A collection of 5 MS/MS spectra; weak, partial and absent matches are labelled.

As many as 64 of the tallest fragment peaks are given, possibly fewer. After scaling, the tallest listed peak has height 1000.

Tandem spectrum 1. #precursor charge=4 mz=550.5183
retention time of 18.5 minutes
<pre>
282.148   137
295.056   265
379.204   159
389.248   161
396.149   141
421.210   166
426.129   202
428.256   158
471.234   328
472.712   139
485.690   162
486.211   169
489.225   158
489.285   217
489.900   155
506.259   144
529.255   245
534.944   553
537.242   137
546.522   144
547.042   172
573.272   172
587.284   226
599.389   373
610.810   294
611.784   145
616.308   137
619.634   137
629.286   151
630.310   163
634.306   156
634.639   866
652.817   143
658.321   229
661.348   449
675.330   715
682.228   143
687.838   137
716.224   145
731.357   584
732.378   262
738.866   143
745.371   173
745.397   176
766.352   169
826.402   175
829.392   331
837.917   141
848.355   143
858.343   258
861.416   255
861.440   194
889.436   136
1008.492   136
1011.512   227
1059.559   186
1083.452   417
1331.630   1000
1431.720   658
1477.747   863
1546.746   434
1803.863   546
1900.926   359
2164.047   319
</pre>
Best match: QGLPEQN[Deamidated]GKTHFEAGDDRAK (85%)
Elemental formula: C92H143N29O34
Explained intensity: 28%
Fragment ions:
* 489.285 = y4
* 661.348 = y6
* 732.378 = y7
* 861.416 = y8
* 1008.492 = y9
* 573.272 = y10²⁺
* 1431.720 = y13
* 1546.746 = y14
* 837.917 = y15²⁺
* 1803.863 = y16
* 1900.926 = y17
* 634.306 = y17³⁺
* 489.900 = b13³⁺
* 587.284 = y5-NH3
* 829.392 = y15-NH3²⁺
* 282.148 = b3-NH3
* 379.204 = b4-NH3

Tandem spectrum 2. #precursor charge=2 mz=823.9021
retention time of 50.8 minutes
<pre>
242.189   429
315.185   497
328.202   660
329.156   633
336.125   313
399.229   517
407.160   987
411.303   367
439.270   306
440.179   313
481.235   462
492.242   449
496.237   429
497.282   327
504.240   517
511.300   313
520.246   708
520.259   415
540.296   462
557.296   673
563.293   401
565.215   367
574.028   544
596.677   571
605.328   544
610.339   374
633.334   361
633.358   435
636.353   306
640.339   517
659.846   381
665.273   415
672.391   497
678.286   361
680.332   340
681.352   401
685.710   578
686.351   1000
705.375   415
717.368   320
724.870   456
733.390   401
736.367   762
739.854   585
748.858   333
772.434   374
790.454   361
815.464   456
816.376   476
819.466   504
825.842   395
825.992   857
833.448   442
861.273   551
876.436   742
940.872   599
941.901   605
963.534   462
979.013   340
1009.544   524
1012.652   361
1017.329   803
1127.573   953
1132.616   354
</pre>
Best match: ADGYILEGKELEFY (55%)
Fragment ions:
* 329.156 = y2
* 1127.573 = y9
* 407.160 = b4
* 520.246 = b5
* 633.334 = b6
* 659.846 = b12²⁺
* 440.179 = y3-H2O
* 724.870 = b13-NH3²⁺

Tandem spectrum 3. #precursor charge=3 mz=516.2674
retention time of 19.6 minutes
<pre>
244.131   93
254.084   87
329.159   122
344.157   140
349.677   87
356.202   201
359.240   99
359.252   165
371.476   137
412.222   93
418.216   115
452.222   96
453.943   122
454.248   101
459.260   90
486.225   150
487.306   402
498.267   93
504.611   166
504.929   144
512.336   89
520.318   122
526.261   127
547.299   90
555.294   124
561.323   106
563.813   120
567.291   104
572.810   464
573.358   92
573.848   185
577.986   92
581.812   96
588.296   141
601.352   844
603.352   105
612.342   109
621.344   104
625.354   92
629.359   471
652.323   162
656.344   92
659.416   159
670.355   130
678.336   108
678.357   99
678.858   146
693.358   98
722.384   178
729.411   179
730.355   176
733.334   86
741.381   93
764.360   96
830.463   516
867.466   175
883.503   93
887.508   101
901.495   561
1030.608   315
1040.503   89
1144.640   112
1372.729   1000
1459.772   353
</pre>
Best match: SSDLDKATQNQLAR (99%)
Elemental formula: C62H107N21O25
Explained intensity: 49%
Protein match: ATP synthase subunit alpha, chloroplastic (atpA, P56757)
Fragment ions:
* 359.240 = y3
* 487.306 = y4
* 601.352 = y5
* 729.411 = y6
* 830.463 = y7
* 901.495 = y8
* 1144.640 = y10
* 572.810 = y10²⁺
* 629.359 = y11²⁺
* 1372.729 = y12
* 1459.772 = y13
* 883.503 = y8-H2O
* 563.813 = y10-H2O²⁺
* 678.357 = y12-NH3²⁺
* 678.336 = b13-NH3²⁺
* 244.131 = int(DK)
* 678.858 = y12-NH3²⁺+i

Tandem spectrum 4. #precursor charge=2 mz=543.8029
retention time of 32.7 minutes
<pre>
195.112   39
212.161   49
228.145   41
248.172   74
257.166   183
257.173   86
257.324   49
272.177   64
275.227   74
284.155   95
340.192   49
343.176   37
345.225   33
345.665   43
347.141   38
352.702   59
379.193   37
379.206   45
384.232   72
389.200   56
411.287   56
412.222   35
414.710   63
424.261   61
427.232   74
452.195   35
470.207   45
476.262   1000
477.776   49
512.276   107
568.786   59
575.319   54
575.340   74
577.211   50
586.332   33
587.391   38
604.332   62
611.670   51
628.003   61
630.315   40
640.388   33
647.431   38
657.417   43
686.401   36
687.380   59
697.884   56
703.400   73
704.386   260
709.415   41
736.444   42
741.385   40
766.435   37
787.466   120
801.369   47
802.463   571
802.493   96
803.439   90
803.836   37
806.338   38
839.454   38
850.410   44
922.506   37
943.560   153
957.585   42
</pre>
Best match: [Carbamidomethyl]-NIVQVPMTK (70%)
Fragment ions:
* 379.206 = y3
* 476.262 = y4
* 575.319 = y5
* 703.400 = y6
* 802.463 = y7
* 384.232 = b3
* 512.276 = b4
* 839.454 = b7
* 922.506 = b8-H2O
* 257.166 = a2
* 424.261 = int(VQVP)

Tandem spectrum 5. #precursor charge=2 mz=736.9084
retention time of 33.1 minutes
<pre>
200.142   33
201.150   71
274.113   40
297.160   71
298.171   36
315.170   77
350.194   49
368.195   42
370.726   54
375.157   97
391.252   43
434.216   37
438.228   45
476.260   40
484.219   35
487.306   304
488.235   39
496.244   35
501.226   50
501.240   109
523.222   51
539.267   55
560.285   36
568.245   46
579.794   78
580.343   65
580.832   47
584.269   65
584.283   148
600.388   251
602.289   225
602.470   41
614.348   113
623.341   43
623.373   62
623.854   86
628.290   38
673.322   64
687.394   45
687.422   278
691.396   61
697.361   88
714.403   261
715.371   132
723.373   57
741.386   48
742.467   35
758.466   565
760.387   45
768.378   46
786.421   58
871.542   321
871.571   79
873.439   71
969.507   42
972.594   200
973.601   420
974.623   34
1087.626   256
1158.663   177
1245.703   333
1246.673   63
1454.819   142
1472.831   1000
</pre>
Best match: [Carbamidomethyl]-GLSADTIASLPSKR (70%)
Fragment ions:
* 487.306 = y4
* 600.388 = y5
* 687.422 = y6
* 758.466 = y7
* 871.542 = y8
* 972.594 = y9
* 1087.626 = y10
* 1158.663 = y11
* 1245.703 = y12
* 623.341 = y12²⁺
* 315.170 = b3
* 501.226 = b5
* 602.289 = b6
* 715.371 = b7
* 786.421 = b8
* 873.439 = b9
* 370.726 = y7-H2O²⁺
* 614.348 = y12-H2O²⁺
* 297.160 = b3-H2O
* 368.195 = b4-H2O
* 584.269 = b6-H2O
* 697.361 = b7-H2O
* 200.142 = a2
* 1472.831 = precursor
* 375.157 = int(SADT)

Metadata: In terms of species, the sample is from Arabidopsis thaliana. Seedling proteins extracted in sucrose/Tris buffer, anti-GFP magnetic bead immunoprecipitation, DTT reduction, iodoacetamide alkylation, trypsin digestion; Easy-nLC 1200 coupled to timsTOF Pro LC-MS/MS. Recorded for this sample: material: seedlings; time: 10 days; extract: anti-GFP immunoprecipitation. The sample was digested using trypsin. The measurements used timsTOF Pro as the mass spectrometer and CID for fragmentation.